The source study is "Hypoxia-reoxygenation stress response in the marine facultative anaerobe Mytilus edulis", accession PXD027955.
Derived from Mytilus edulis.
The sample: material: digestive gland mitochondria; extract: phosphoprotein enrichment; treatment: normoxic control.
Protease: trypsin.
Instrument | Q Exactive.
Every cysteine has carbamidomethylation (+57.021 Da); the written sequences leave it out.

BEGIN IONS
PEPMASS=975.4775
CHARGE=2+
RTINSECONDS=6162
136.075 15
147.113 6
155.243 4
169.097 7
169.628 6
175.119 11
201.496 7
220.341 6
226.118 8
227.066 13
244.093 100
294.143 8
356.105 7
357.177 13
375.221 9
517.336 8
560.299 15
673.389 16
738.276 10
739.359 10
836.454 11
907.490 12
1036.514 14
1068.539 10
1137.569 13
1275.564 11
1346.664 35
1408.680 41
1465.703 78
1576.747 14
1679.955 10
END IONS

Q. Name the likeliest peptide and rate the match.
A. DQLQGPSSTEAYINALDK [0.99]

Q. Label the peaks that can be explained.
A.
136.075 imm Y
147.113 y1
227.066 b2-NH3
244.093 b2
357.177 b3
375.221 y3
560.299 y5
673.389 y6
836.454 y7
907.490 y8
1036.514 y9
1137.569 y10
1408.680 y13
1465.703 y14
1576.747 y15-NH3

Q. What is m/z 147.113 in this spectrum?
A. The ion y1 accounts for m/z 147.113: the last residue (K), charge 1+.